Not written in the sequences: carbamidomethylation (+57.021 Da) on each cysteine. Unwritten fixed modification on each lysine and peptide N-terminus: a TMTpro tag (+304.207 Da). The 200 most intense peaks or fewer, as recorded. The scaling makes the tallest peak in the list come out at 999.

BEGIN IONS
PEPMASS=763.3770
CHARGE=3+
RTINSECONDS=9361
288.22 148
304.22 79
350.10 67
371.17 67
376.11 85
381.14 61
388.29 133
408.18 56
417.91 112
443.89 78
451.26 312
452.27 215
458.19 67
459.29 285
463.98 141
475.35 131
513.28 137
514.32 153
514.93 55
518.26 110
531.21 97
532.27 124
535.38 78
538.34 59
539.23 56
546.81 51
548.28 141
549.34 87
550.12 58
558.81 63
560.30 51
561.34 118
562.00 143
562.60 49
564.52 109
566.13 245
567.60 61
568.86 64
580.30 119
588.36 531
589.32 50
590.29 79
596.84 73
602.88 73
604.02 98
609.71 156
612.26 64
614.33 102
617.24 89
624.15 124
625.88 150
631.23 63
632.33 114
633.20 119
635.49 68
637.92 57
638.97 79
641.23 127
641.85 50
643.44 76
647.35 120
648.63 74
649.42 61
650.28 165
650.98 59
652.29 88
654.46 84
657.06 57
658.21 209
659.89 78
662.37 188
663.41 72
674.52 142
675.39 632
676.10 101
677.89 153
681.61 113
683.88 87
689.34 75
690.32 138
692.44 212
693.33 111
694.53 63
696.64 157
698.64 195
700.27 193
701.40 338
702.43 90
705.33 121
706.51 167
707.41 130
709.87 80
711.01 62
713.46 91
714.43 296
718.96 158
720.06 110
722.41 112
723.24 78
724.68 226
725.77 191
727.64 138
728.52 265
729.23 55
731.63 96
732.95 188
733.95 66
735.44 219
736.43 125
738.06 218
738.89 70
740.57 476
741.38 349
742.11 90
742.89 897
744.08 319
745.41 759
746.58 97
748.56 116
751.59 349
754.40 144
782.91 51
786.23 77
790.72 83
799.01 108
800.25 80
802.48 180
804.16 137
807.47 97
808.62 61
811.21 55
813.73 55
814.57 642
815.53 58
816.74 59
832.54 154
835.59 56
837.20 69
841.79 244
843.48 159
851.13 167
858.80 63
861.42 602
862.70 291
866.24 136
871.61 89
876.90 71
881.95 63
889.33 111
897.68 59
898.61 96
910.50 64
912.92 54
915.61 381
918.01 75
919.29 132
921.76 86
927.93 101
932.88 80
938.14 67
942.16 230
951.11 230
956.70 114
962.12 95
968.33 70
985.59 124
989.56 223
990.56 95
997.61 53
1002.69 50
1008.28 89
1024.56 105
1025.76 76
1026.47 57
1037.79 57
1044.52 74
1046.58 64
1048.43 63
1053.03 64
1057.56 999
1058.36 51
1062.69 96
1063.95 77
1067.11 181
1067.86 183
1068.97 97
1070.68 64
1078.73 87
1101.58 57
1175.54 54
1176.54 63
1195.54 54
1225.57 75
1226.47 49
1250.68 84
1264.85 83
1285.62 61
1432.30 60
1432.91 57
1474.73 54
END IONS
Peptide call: GPELLTM[Oxidation]W[Dioxidation]FGESEANVR (90%)
Mods: oxidation on M7 and dioxidation on W8
Intensity explained: 24%
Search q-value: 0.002
Protein match: Transitional endoplasmic reticulum ATPase (VCP, P55072)
Position in protein: 544-560
Precursor neutral mass: 2287.109 Da
Order not shown by the fragments: G1-L4, T6-M7, W8-F9, S12-A14
Labelled peaks: 388.29 y3, 459.29 y4 or b2, 588.36 y5 or b3, 675.39 y6, 701.40 b4, 702.43 b4 isotope, 714.43 b9^2+, 738.06 y12^2+, 742.89 b10^2+, 807.47 b11^2+, 814.57 b5, 815.53 b5 isotope, 851.13 b12^2+ or y14^2+, 861.42 y8, 951.11 b14^2+, 1008.28 b15^2+, 1057.56 b16^2+, 1062.69 b7, 1474.73 y12

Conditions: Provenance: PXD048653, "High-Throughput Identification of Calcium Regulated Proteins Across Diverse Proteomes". Source species: Homo sapiens. Recorded for this sample: strain: HEK293T; material: cell lysate, soluble fraction after heating; treatment: thermal gradient 42-62 °C (PISA); fraction: 2. Proteolytic enzyme: trypsin. The peptide ions were fragmented by CID; the mass spectrometer was Orbitrap Eclipse. Fragment m/z values are accurate only to about 0.5.